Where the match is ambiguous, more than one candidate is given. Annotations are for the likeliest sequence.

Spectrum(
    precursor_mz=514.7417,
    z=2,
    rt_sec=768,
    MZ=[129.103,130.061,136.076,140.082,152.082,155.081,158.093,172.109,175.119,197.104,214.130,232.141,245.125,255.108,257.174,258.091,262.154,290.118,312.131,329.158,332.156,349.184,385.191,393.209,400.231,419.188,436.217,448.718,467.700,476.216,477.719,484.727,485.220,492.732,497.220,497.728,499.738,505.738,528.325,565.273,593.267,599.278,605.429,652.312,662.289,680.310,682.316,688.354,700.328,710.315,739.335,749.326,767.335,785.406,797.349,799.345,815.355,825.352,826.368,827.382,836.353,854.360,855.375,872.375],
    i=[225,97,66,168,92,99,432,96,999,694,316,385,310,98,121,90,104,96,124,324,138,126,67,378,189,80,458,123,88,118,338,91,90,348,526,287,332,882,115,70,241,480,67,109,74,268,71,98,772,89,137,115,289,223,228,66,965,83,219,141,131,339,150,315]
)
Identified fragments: [(175.119, "y(1)"), (262.154, "y(2)"), (349.184, "y(3)"), (436.217, "y(4)"), (599.278, "y(5)"), (700.328, "y(6)"), (815.355, "y(7)"), (214.130, "b(2)"), (329.158, "b(3)"), (593.267, "b(5)"), (680.310, "b(6)"), (767.335, "b(7)"), (854.360, "b(8)"), (158.093, "y(1)-NH3"), (245.125, "y(2)-NH3"), (332.156, "y(3)-NH3"), (419.188, "y(4)-NH3"), (682.316, "y(6)-H2O"), (797.349, "y(7)-H2O"), (477.719, "y(8)-NH3²⁺"), (197.104, "b(2)-NH3"), (312.131, "b(3)-NH3"), (662.289, "b(6)-H2O"), (749.326, "b(7)-H2O"), (836.353, "b(8)-H2O"), (565.273, "a(5)"), (739.335, "a(7)"), (826.368, "a(8)"), (505.738, "p-H2O²⁺"), (136.076, "imm(Y)")]
Call: GRDTYSSSR (confidence 99%)
Molecular formula: C40H65N15O17; Mass error: +0.5 ppm; Share of listed intensity explained: 63%; Bond coverage: 7 of 8; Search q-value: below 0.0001; Protein match: Fibrinogen beta chain (fgb, A0A8C4DSN1); Residues: 52-60; Taxon: Dicentrarchus labrax; Measured neutral mass: 1027.469 Da; Order not fixed by the main ion series: G1-R2

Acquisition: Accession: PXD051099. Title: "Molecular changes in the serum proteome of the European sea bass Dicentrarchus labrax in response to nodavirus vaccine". The biological material was derived from Dicentrarchus labrax. The study characterises the serum proteome of European sea bass by shotgun proteomics and compares serum from fish vaccinated against red-spotted grouper nervous necrosis nodavirus (RGNNV) with serum from unvaccinated fish. Conditions of this sample: material: blood serum. Digested with trypsin. Instrument used: Orbitrap Exploris 480.